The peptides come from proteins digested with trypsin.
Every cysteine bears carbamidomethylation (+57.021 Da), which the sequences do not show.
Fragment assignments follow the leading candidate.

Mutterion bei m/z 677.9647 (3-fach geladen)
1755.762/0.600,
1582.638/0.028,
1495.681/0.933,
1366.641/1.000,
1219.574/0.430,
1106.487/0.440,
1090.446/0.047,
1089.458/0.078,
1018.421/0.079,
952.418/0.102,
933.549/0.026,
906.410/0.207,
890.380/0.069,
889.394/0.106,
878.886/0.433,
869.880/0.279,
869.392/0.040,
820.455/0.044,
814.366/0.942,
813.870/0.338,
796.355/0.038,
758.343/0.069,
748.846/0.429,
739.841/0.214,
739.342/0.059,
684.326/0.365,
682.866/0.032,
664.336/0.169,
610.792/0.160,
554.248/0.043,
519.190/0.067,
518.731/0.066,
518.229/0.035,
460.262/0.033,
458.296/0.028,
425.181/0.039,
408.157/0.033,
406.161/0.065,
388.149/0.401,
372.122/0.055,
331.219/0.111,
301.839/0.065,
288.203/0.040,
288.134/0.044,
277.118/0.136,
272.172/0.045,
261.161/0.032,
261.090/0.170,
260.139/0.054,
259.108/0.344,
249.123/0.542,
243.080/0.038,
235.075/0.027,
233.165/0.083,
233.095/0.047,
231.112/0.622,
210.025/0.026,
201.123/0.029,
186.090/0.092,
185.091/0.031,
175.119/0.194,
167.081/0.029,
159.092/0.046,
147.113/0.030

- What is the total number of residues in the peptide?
  16 residues in total.

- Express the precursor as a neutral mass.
  Result 2030.872 Da; calc: (m/z − 1.00728) × 3.

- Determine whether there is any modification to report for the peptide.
  No, none to report.

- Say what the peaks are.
  y1 175.119, y2 331.219, y3 460.262, y7 906.410, y8^2+ 518.229, y9 1106.487, y10 1219.574, y11 1366.641, y12 1495.681, y13^2+ 813.870, y14 1755.762, b2 277.118, b3 406.161, y6-NH3 758.343, y8-NH3 1018.421, y9-NH3 1089.458, y12-H2O^2+ 739.342, y14-NH3^2+ 869.880, b2-H2O 259.108, b3-H2O 388.149, b4-H2O 519.190, a2 249.123, internal-EM-CO 233.095, internal-FL-CO 233.165, internal-EM-H2O 243.080, internal-EM 261.090, internal-FL 261.161, internal-FEM 408.157

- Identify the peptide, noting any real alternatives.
  EFEMEFLAEMGEEERR
Confidence in the match: almost certain
Next best: nothing close